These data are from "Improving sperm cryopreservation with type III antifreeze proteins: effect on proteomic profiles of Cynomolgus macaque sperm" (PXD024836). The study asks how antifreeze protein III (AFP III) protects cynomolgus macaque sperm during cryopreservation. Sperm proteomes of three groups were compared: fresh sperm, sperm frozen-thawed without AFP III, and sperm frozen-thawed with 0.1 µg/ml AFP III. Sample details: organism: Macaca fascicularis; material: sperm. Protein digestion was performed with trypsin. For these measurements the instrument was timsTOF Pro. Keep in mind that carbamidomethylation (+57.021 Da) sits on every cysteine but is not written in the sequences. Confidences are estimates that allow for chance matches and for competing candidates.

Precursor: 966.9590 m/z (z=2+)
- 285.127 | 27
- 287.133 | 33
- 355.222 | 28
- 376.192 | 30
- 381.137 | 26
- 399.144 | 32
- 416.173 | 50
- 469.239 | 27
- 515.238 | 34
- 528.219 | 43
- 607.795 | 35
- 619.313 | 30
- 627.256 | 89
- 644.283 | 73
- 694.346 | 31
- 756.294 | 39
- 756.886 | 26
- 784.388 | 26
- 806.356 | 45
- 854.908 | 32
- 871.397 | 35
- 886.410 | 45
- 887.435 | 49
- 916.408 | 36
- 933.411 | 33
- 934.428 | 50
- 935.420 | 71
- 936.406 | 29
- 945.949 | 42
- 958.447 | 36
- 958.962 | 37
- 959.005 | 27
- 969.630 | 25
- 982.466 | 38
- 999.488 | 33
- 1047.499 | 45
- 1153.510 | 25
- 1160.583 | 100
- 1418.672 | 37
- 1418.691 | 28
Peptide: DK(+43.01)EVEELLQEIQCEK - fair, 70% / (+43.01)-DKEVEELLQEIQCEK - speculative, 15%
Positional isomers that this scan does not fully resolve.
Precursor neutral mass: 1931.903 Da
Ions assigned, assuming the first:
806.356 y6
934.428 y7 +Q
1047.499 y8 +L
1160.583 y9 +L
1418.691 y11 +EE
287.133 b2 +DK(+43.01)
416.173 b3 +E
515.238 b4 +V
644.283 b5 +E
886.410 b7 +EL
999.488 b8 +L
916.408 y7-H2O
399.144 b3-NH3
627.256 b5-NH3
756.294 b6-NH3
982.466 b8-NH3
958.447 p-NH3++